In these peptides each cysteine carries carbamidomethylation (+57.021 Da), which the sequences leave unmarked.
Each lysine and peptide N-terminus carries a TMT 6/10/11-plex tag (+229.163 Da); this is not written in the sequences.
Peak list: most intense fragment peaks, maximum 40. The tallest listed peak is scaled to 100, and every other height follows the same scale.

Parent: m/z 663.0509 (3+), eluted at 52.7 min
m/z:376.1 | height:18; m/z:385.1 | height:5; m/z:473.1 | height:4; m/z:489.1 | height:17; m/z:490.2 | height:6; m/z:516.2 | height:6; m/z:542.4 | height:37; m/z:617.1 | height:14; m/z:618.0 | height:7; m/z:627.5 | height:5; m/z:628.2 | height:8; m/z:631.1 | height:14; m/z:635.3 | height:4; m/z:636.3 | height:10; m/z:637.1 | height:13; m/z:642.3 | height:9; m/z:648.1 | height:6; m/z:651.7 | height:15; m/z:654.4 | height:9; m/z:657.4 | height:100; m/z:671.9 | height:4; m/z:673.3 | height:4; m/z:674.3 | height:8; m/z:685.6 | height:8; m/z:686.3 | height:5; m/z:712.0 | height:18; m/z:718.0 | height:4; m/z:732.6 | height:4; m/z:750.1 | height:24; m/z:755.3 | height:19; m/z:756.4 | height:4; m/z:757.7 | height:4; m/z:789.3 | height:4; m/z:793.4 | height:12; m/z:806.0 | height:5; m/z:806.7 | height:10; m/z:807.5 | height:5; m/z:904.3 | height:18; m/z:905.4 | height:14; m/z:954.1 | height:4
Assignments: [(542.4, "y7^2"), (750.1, "b11^2"), (904.3, "b6"), (376.1, "y1"), (489.1, "y2"), (617.1, "y3 or b9^2"), (905.4, "b6 M+1"), (806.7, "b12^2"), (685.6, "b10^2"), (490.2, "y2 M+1"), (789.3, "b5"), (635.3, "y9^2")]
Putative peptide: LLYVADTNNHQIK
Est. probability: 99%
Could also be: none
Chemical formula: C84[13C]8H149N21[15N]2O25
Error: +0.2 ppm
Share of listed intensity explained: 36%
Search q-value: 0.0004
Taxon: Mus musculus
Neutral mass: 1986.131 Da

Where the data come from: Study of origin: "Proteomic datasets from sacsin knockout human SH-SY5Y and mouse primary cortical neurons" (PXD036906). Species sampled: Mus musculus. Protein digestion was performed with trypsin. Fragmentation by CID. Low-resolution MS/MS; allow 0.5 m/z on fragment masses.